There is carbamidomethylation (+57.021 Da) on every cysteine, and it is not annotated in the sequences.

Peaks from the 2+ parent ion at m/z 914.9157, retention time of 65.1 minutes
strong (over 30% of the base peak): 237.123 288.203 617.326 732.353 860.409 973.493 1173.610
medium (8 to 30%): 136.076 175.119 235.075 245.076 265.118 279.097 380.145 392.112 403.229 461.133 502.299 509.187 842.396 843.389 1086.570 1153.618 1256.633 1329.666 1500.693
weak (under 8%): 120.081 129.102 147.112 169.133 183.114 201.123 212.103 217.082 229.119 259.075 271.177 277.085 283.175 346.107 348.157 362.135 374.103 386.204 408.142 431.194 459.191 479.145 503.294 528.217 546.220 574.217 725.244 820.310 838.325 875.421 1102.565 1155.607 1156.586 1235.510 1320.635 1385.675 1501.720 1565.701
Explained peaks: 175.119 [y1], 288.203 [y2], 403.229 [y3], 502.299 [y4], 617.326 [y5], 732.353 [y6], 860.409 [y7], 973.493 [y8], 1086.570 [y9], 1173.610 [y10], 1320.635 [y11], 265.118 [b2], 380.145 [b3], 509.187 [b4], 271.177 [y2-NH3], 386.204 [y3-NH3], 842.396 [y7-H2O], 843.389 [y7-NH3], 1155.607 [y10-H2O], 1156.586 [y10-NH3], 362.135 [b3-H2O], 725.244 [b6-H2O], 838.325 [b7-H2O], 237.123 [a2], 183.114 [int SL-H2O], 201.123 [int SL], 217.082 [int DE-CO], 229.119 [int DL], 235.075 [int M[Oxidation]S], 245.076 [int DE], 259.075 [int EM[Oxidation]-H2O], 277.085 [int EM[Oxidation]], 279.097 [int YD], 348.157 [int M[Oxidation]SL], 374.103 [int DEM[Oxidation]-H2O], 392.112 [int DEM[Oxidation]], 408.142 [int YDE], 479.145 [int DEM[Oxidation]S], 136.076 [imm(Y)]
Peptide: TYDEM[Oxidation]SLIQDDVDLR
Est. probability: 0.99
Modified residues: oxidation on M5
Chemical formula: C76H121N19O31S
Matched intensity: 83%
Bonds covered: 13 of 14
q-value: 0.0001
Organism: Homo sapiens
Neutral mass: 1827.817 Da
Order not shown by the fragments: T1-Y2

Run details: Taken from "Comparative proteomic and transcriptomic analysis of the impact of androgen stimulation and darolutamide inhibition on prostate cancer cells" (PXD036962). The sample under study is from Homo sapiens. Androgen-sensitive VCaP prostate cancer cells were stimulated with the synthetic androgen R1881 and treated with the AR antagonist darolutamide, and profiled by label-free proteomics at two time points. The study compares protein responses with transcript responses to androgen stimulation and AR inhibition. Proteins were proteolysed with trypsin. Note that the data were acquired on Q Exactive Plus with HCD fragmentation.